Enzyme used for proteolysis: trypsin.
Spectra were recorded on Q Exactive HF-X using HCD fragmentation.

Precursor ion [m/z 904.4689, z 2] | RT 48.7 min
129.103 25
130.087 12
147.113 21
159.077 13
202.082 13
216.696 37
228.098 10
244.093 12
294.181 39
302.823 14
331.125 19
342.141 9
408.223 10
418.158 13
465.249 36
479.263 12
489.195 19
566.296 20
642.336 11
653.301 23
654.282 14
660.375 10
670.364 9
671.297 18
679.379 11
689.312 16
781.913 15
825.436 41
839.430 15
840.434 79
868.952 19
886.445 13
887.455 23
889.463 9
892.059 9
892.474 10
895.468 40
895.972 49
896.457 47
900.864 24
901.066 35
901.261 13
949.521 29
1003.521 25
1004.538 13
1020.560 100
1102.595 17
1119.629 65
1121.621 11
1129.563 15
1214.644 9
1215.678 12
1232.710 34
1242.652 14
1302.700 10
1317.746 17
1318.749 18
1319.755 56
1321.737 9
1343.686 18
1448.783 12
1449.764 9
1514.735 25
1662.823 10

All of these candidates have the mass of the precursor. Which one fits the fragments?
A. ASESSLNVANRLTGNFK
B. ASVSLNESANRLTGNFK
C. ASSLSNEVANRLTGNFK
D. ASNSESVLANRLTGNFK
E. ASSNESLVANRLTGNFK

E, which is ASSNESLVANRLTGNFK. The number of matched b and y ions is 17 for A, 15 for B, 19 for C, 20 for D and 22 for E.

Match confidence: 0.99
Interpreted peaks: 129.103: y1-H2O, 130.087: y1-NH3, 147.113: y1, 159.077: b2, 202.082: internal SN, 228.098: b3-H2O, 244.093: internal NE, 294.181: y2, 331.125: internal SNE, 342.141: b4-H2O, 408.223: y3, 418.158: internal SSNE, 465.249: y4, 489.195: b5, 566.296: y5, 660.375: y12^2, 671.297: b7-H2O, 679.379: y6, 689.312: b7, 781.913: y14^2, 825.436: y15^2, 868.952: y16^2, 895.468: p-H2O^2, 895.972: p-H2O^2 M+1, 949.521: y8, 1003.521: y9-NH3, 1020.560: y9, 1102.595: y10-NH3, 1119.629: y10, 1129.563: b11, 1214.644: a12, 1215.678: y11-NH3, 1232.710: y11, 1242.652: b12, 1302.700: y12-NH3, 1319.755: y12, 1343.686: b13, 1448.783: y13